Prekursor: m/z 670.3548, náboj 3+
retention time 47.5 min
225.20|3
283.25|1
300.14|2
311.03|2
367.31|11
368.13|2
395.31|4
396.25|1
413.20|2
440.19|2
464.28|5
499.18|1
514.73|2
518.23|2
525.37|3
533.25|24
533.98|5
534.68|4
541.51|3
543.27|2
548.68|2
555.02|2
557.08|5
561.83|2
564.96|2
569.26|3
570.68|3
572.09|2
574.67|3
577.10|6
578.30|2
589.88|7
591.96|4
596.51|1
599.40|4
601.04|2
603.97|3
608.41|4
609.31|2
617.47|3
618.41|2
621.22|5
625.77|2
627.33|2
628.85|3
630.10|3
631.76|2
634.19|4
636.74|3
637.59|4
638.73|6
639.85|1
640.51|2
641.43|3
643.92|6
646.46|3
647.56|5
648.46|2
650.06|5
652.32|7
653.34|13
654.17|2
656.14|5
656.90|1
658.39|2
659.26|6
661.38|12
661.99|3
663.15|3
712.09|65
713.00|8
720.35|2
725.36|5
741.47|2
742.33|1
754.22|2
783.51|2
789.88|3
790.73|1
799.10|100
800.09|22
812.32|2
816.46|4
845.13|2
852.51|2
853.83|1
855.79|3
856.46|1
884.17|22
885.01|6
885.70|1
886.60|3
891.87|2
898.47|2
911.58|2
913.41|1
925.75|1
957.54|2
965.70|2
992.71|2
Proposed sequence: ELGIC[+71.0371]PDDAAVIPIKNNR
P(correct): 0.45
Close rivals: another sequence or form, probability 0.55
Labelled peaks: 533.25 y14+++ | 712.09 y13++ | 741.47 y6 | 742.33 y6 iso1 | 799.10 y14++ | 884.17 y16++

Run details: Cleavage enzyme: trypsin. Instrument: LTQ Orbitrap Elite; fragmentation: CID. Expect fragment mass errors of up to 0.5 m/z.